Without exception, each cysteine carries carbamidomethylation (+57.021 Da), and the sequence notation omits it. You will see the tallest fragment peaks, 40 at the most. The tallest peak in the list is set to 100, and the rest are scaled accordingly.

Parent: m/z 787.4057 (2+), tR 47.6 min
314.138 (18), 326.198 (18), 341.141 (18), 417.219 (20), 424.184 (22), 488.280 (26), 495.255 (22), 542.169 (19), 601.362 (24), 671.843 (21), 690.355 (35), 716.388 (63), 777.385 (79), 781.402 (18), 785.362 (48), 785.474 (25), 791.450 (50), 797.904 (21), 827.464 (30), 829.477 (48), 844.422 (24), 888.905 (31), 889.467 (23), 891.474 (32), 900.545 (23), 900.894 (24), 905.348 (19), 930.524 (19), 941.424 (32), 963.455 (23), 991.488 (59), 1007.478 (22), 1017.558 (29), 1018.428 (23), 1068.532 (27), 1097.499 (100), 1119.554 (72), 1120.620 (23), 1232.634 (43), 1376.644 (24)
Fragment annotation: [(417.219, "y3"), (495.255, "b5-17"), (671.843, "y12-18(2+)"), (844.422, "y7"), (991.488, "y8"), (1119.554, "y10"), (1232.634, "y11")]
Likeliest peptide: NVQLGAFQDALQNR
ID confidence: 0.90
PTMs: none | Elemental formula: C67H108N22O22 | Calculated monoisotopic mass: 1572.8009 Da | Matched intensity: 20% | Bonds covered: 5 of 13 | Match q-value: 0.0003 | Precursor neutral mass: 1572.797 Da

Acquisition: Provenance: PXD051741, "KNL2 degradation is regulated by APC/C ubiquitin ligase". Organism: Arabidopsis thaliana. The study asks how the kinetochore protein KNL2 is degraded in Arabidopsis and tests the role of the APC/C ubiquitin ligase. Tagged KNL2 was affinity-purified from Arabidopsis suspension cells, and the co-purified proteins were identified by gel-based LC-MS/MS to find interaction partners, including ubiquitin-pathway proteins. Sample conditions: extract: IgG bead affinity purification, in-gel tryptic digest. Protease: trypsin. Acquisition instrument: maXis.